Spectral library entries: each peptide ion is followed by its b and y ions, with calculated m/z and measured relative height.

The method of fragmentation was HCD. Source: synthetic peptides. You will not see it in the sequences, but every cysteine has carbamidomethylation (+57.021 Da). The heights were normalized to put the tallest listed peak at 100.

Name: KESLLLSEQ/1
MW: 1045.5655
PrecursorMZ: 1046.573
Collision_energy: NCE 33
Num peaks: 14
147.076 25 y(1)+
258.145 36 b(2)+
276.119 9 y(2)+
345.177 19 b(3)+
363.151 18 y(3)+
458.261 44 b(4)+
476.235 12 y(4)+
571.345 100 b(5)+
589.319 12 y(5)+
684.429 100 b(6)+
702.403 4 y(6)+
771.461 32 b(7)+
789.435 4 y(7)+
900.504 42 b(8)+

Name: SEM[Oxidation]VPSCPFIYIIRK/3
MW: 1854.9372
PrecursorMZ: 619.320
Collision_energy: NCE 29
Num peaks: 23
147.113 5 y(1)+
217.082 11 b(2)+
303.214 3 y(2)+
346.726 2 y(5)++
364.117 32 b(3)+
403.268 2 y(6)++
416.298 4 y(3)+
463.186 7 b(4)+
525.329 8 y(8)++
529.382 7 y(4)+
605.344 14 y(9)++
648.860 5 y(10)++
692.445 27 y(5)+
697.387 100 y(11)++
746.921 19 y(12)++
805.529 12 y(6)+
807.301 5 b(7)+
820.439 5 y(13)++
952.598 4 y(7)+
1049.651 30 y(8)+
1209.681 3 y(9)+
1296.713 4 y(10)+
1393.766 7 y(11)+

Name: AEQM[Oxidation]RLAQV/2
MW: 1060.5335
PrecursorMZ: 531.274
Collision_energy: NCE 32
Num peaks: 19
118.086 18 y(1)+
201.087 59 b(2)+
246.145 26 y(2)+
316.645 13 b(5)++
317.182 10 y(3)+
329.146 11 b(3)+
373.187 19 b(6)++
408.705 16 b(7)++
431.234 7 y(7)++
472.735 9 b(8)++
476.181 2 b(4)+
586.367 18 y(5)+
632.282 30 b(5)+
733.403 30 y(6)+
745.366 47 b(6)+
816.403 100 b(7)+
861.461 49 y(7)+
944.462 22 b(8)+
990.504 2 y(8)+

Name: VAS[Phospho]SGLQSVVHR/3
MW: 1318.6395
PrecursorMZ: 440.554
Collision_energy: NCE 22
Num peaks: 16
171.113 58 b(2)+
175.119 23 y(1)+
206.127 7 y(3)++
255.661 9 y(4)++
299.177 11 y(5)++
312.178 25 y(2)+
338.111 6 b(3)+
363.206 14 y(6)++
411.246 88 y(3)+
448.259 13 y(8)++
491.775 32 y(9)++
510.315 23 y(4)+
575.274 94 y(10)++
597.347 100 y(5)+
610.793 47 y(11)++
725.405 20 y(6)+